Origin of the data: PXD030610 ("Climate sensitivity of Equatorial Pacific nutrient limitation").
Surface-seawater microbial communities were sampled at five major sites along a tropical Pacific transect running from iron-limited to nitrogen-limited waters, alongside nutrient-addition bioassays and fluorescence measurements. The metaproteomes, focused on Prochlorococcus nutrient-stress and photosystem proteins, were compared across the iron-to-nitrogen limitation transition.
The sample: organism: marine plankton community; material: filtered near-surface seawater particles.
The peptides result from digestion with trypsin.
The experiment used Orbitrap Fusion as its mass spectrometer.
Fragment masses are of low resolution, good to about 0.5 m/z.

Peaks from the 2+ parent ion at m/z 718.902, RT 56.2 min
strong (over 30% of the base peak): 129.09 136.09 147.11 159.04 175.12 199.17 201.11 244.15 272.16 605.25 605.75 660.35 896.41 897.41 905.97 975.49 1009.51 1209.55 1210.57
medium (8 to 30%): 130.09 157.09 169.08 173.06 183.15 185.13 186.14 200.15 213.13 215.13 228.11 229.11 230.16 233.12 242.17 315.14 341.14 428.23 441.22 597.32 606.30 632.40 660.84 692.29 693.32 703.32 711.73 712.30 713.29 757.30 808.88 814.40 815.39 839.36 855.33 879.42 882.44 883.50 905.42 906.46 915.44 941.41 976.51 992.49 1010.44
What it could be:
#1 KVSLLGFGSFEPR: possible, 50%
#2 KVSILGFGSFEPR: possible, 50%
The I/L forms fit the peaks equally well.
Observed mass: 1435.789 Da
Peaks accounted for (top candidate):
- y1 +R, 175.12
- y2 +P, 272.16
- y6, 692.29
- y7 +F, 839.36
- y8 +G, 896.41
- y9 +L, 1009.51
- y11 +SL, 1209.55
- y11^2, 605.75
- b2 +KV, 228.11
- b3 +S, 315.14
- b4 +L, 428.23
- y1-H2O, 157.09
- y8-NH3, 879.42
- y9-NH3, 992.49
- y8 M+1, 897.41
- y9 M+1, 1010.44
- y11 M+1, 1210.57